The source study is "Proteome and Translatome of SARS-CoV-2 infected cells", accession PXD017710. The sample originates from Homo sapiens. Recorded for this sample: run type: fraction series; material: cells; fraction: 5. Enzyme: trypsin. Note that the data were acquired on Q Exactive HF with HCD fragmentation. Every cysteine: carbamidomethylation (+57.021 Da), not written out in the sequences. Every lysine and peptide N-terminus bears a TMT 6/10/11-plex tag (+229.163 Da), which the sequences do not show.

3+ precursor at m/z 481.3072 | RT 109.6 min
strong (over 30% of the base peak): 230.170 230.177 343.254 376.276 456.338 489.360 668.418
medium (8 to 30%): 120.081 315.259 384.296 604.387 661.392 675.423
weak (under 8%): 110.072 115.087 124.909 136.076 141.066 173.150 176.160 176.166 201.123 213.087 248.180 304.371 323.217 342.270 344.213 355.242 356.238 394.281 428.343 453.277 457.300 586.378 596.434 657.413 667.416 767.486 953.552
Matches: {"IIPDVADLK": "99%"}
Mods: only the fixed ones
Theoretical neutral mass: 1440.8958 Da
Bond coverage: 7 of 8
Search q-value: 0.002
From protein: Protein EFR3 homolog A (EFR3A, Q14156)
Residues: 501-509
Species: Homo sapiens
Observed mass: 1440.900 Da
Ion assignments: 376.276 [y1 +K], 489.360 [y2 +L], 604.387 [y3 +D], 675.423 [y4 +A], 343.254 [b1 +I], 456.338 [b2 +I], 668.418 [b4 +PD], 767.486 [b5 +V], 953.552 [b7 +AD], 586.378 [y3-H2O], 657.413 [y4-H2O], 315.259 [a1], 428.343 [a2], 213.087 [internal-PD], 230.170 [whole tag]